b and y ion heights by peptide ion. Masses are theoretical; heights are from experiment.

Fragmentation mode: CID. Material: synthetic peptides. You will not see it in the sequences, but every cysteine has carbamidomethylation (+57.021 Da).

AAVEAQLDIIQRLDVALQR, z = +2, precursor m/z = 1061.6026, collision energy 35
371.193 = 2 "b4";
416.262 = 4 "y3";
442.230 = 4 "b5";
487.299 = 7 "y4";
549.823 = 3 "y9^2";
570.288 = 4 "b6";
586.367 = 76 "y5";
606.365 = 2 "y10^2";
654.867 = 6 "b12^2";
662.907 = 70 "y11^2";
683.372 = 6 "b7";
701.394 = 20 "y6";
711.409 = 5 "b13^2";
720.420 = 9 "y12^2";
768.923 = 3 "b14^2";
776.962 = 12 "y13^2";
798.399 = 10 "b8";
814.478 = 12 "y7";
818.457 = 5 "b15^2";
840.991 = 11 "y14^2";
853.975 = 8 "b16^2";
876.510 = 40 "y15^2";
910.517 = 6 "b17^2";
911.483 = 11 "b9";
941.031 = 5 "y16^2";
970.579 = 10 "y8";
974.547 = 11 "b18^2";
990.565 = 8 "y17^2";
1024.567 = 12 "b10";
1098.638 = 1 "y9";
1152.626 = 2 "b11";
1211.722 = 3 "y10";
1308.727 = 10 "b12";
1324.806 = 20 "y11";
1421.811 = 6 "b13";
1439.833 = 5 "y12";
1536.838 = 100 "b14";
1552.917 = 4 "y13";
1635.906 = 5 "b15";
1680.976 = 2 "y14";
1706.944 = 2 "b16";
1820.028 = 5 "b17";
1881.055 = 7 "y16";
1948.086 = 10 "b18"

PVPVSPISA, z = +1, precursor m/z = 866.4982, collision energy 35
387.224 = 19 "y4";
393.250 = 6 "b4";
474.256 = 12 "y5";
480.282 = 13 "b5";
577.334 = 2 "b6";
670.377 = 100 "y7";
690.419 = 12 "b7";
769.445 = 1 "y8";
777.451 = 16 "b8"

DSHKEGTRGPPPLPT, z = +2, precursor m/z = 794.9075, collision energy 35
340.125 = 4 "b3";
468.220 = 6 "b4";
524.308 = 8 "y5";
581.784 = 4 "b11^2";
597.263 = 8 "b5";
621.361 = 13 "y6";
625.349 = 6 "y12^2";
630.310 = 6 "b12^2";
654.284 = 2 "b6";
678.382 = 30 "y7";
686.852 = 100 "b13^2";
693.878 = 21 "y13^2";
735.378 = 10 "b14^2";
737.394 = 46 "y14^2";
755.332 = 4 "b7";
834.483 = 5 "y8";
911.433 = 12 "b8";
935.531 = 3 "y9";
968.454 = 12 "b9";
992.552 = 21 "y10";
1065.507 = 6 "b10";
1121.595 = 26 "y11";
1162.560 = 3 "b11";
1249.690 = 9 "y12";
1372.697 = 20 "b13"

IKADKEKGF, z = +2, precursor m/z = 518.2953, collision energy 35
166.086 = 4 "y1";
223.108 = 15 "y2";
240.626 = 2 "y4^2";
242.186 = 6 "b2";
313.223 = 6 "b3";
343.198 = 4 "b6^2";
351.203 = 19 "y3";
407.245 = 83 "b7^2";
428.250 = 34 "b4";
435.756 = 45 "b8^2";
461.753 = 21 "y8^2";
480.245 = 17 "y4";
556.345 = 9 "b5";
608.340 = 38 "y5";
685.388 = 21 "b6";
723.367 = 100 "y6";
794.404 = 40 "y7";
813.483 = 23 "b7"

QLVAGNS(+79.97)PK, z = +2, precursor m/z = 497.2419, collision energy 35
147.113 = 1 "y1";
242.150 = 16 "b2";
244.166 = 10 "y2";
263.107 = 55 "y4^2";
291.618 = 2 "y5^2";
327.136 = 3 "y6^2";
341.218 = 20 "b3";
376.671 = 38 "y7^2";
411.164 = 17 "y3";
412.255 = 9 "b4";
433.213 = 8 "y8^2";
469.277 = 66 "b5";
525.207 = 10 "y4";
582.228 = 90 "y5";
583.320 = 16 "b6";
653.265 = 100 "y6";
750.318 = 3 "b7";
752.334 = 39 "y7";
847.371 = 6 "b8";
865.418 = 3 "y8"

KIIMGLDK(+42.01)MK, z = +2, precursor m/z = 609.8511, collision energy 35
242.186 = 10 "b2";
272.170 = 2 "b5^2";
278.153 = 4 "y2";
328.712 = 1 "b6^2";
338.689 = 5 "y5^2";
355.270 = 12 "b3";
367.199 = 2 "y6^2";
386.225 = 2 "b7^2";
432.720 = 4 "y7^2";
448.259 = 22 "y3";
471.278 = 4 "b8^2";
486.311 = 15 "b4";
489.262 = 5 "y8^2";
536.798 = 6 "b9^2";
543.332 = 7 "b5";
545.804 = 4 "y9^2";
563.286 = 15 "y4";
656.416 = 9 "b6";
676.370 = 8 "y5";
733.391 = 56 "y6";
771.443 = 19 "b7";
864.432 = 59 "y7";
941.549 = 9 "b8";
977.516 = 100 "y8";
1072.589 = 13 "b9";
1090.600 = 56 "y9"

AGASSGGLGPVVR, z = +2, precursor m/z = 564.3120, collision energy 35
175.119 = 3 "y1";
200.103 = 3 "b3";
274.187 = 5 "y2";
287.135 = 4 "b4";
320.711 = 2 "y6^2";
374.167 = 5 "b5";
431.188 = 4 "b6";
464.764 = 8 "y10^2";
470.309 = 35 "y4";
488.210 = 3 "b7";
500.283 = 5 "y11^2";
527.330 = 100 "y5";
528.793 = 25 "y12^2";
601.294 = 24 "b8";
640.414 = 25 "y6";
658.315 = 9 "b9";
697.436 = 28 "y7";
754.457 = 48 "y8";
755.368 = 15 "b10";
841.489 = 26 "y9";
854.437 = 4 "b11";
928.521 = 9 "y10";
953.505 = 8 "b12"

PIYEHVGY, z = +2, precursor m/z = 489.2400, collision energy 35
182.081 = 24 "y1";
211.144 = 22 "b2";
239.103 = 17 "y2";
320.658 = 17 "b5^2";
338.171 = 10 "y3";
370.192 = 20 "b6^2";
374.207 = 3 "b3";
384.172 = 2 "y6^2";
398.703 = 48 "b7^2";
440.714 = 1 "y7^2";
475.230 = 13 "y4";
503.250 = 4 "b4";
604.273 = 7 "y5";
640.309 = 33 "b5";
739.377 = 22 "b6";
767.336 = 100 "y6";
796.399 = 19 "b7";
880.420 = 12 "y7"